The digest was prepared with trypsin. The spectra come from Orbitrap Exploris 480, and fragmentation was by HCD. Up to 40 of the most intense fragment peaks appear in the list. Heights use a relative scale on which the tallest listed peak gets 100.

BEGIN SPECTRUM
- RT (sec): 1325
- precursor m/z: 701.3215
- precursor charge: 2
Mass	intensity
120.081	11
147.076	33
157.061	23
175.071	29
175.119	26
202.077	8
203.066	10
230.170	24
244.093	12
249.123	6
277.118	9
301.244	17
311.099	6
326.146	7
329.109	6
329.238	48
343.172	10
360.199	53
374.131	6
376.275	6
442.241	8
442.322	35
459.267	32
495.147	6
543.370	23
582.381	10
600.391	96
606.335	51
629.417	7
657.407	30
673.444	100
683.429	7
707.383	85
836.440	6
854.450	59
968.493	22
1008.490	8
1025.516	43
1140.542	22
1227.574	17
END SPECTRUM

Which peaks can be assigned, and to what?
[(120.081, "F immonium"), (147.076, "a2"), (157.061, "b2-H2O"), (175.071, "b2"), (175.119, "y1"), (203.066, "int. SD"), (244.093, "b3-H2O"), (249.123, "int. FT"), (343.172, "y3-NH3"), (360.199, "y3"), (374.131, "int. SDGN"), (442.241, "y4-NH3"), (459.267, "y4"), (606.335, "y5"), (707.383, "y6"), (836.440, "y7-H2O"), (854.450, "y7"), (968.493, "y8"), (1008.490, "y9-NH3"), (1025.516, "y9"), (1140.542, "y10"), (1227.574, "y11")]

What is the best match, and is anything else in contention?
{"SSSDGNFTFVGQR": 0.99}